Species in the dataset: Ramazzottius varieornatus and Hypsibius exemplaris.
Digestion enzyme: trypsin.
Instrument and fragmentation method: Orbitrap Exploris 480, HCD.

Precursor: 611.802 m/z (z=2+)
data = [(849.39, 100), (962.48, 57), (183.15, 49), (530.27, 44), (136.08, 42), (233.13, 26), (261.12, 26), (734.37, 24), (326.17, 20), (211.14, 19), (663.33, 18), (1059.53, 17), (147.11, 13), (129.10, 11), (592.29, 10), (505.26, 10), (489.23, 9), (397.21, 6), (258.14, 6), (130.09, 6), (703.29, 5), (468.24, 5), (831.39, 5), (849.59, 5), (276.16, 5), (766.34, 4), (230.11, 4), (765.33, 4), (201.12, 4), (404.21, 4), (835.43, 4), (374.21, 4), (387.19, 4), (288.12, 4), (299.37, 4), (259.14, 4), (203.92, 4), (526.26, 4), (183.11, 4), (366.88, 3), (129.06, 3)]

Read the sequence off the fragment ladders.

Neutral precursor mass: 1221.589 Da, from m/z 611.802 at charge 2+.

y ladder as read from the C-terminus, with water plus a proton (19.018) as the base:
y1 147.11: +128.09 = K
y2 276.16: +129.05 = E
y4 505.26: +229.10 = a gap, perhaps Q + T
y5 592.29: +87.03 = S
y6 663.33: +71.04 = A
y7 734.37: +71.04 = A
y8 849.39: +115.02 = D
y9 962.48: +113.09 = L/I
y10 1059.53: +97.05 = P
From the final y ion to the full peptide (MH+): 163.07 = Y

b ladder, starting at 1.007 for a proton, read from the N-terminus:
b2 261.12: +260.11 = a gap, perhaps L/I + M(+15.99), or P + Y
b3 374.21: +113.09 = L/I
b4 489.23: +115.02 = D

So far the sequence reads YPLDAAS<gap 229.10>EK, with masses in place of the unread parts. L is written for L/I.

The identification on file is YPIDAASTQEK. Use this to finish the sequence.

TQ weighs 229.106, for the gap of 229.10.
Its calculated mass is 1221.588 Da, and the precursor gives 1221.589.

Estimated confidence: 99%
Matched peaks: y1 147.11, y2 276.16, y4 505.26, y5 592.29, y6 663.33, y7 734.37, y8 849.39, y9 962.48, y10 1059.53, y10^2 530.27, b2 261.12, b3 374.21, b4 489.23, y1-H2O 129.10, y1-NH3 130.09, y2-H2O 258.14, y3-NH3 387.19, y8-H2O 831.39, a2 233.13, internal PI-CO 183.15, internal PI 211.14, internal TQ 230.11, internal PID 326.17, internal PIDA 397.21, immonium Y 136.08